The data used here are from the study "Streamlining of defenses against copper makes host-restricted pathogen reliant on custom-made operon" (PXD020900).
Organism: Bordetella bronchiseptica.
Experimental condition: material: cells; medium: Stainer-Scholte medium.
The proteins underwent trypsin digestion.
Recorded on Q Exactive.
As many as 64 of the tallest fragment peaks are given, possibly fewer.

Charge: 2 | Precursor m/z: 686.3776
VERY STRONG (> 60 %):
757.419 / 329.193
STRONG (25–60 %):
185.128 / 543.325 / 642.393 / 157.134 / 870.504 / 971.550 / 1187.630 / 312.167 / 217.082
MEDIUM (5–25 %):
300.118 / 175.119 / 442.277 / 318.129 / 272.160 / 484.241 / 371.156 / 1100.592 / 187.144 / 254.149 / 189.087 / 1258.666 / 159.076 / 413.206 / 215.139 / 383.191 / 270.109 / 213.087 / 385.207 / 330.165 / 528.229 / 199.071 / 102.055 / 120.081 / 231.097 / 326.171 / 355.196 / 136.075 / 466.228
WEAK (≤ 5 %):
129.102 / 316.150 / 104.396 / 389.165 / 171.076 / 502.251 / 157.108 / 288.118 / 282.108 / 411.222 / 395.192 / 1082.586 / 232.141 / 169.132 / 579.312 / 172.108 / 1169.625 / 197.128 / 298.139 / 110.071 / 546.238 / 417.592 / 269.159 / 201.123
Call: LASETIDVTLPGR (confidence 0.99)
PTMs: none | Theoretical neutral mass: 1370.7405 Da | Precursor error: +0.1 ppm | Cleavages seen: 12 of 12 | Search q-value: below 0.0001 | Protein's organism: Bordetella bronchiseptica | Precursor neutral mass: 1370.741 Da
Explained peaks:
m/z 757.419: y_7
m/z 329.193: y_3
m/z 185.128: b_2
m/z 543.325: y_5
m/z 642.393: y_6
m/z 157.134: a_2
m/z 870.504: y_8
m/z 971.550: y_9
m/z 1187.630: y_11
m/z 312.167: y_3-NH3
m/z 217.082: internal-SE
m/z 300.118: internal-SET-H2O
m/z 175.119: y_1
m/z 442.277: y_4
m/z 318.129: internal-SET
m/z 272.160: b_3
m/z 484.241: b_5-H2O
m/z 1100.592: y_10
m/z 187.144: internal-TI-CO
m/z 254.149: b_3-H2O
m/z 189.087: internal-SE-CO
m/z 1258.666: y_12
m/z 159.076: internal-AS
m/z 215.139: internal-TI
m/z 383.191: b_4-H2O
m/z 270.109: internal-ASE-H2O
m/z 213.087: internal-ET-H2O
m/z 330.165: internal-TID
m/z 199.071: internal-SE-H2O
m/z 102.055: imm. E
m/z 231.097: internal-ET
m/z 316.150: internal-DVT
m/z 389.165: internal-ASET
m/z 502.251: b_5
m/z 157.108: y_1-H2O
m/z 288.118: internal-ASE
m/z 1082.586: y_10-H2O
m/z 232.141: y_2
m/z 1169.625: y_11-H2O
m/z 197.128: internal-TI-H2O
m/z 298.139: internal-DVT-H2O
m/z 201.123: internal-VT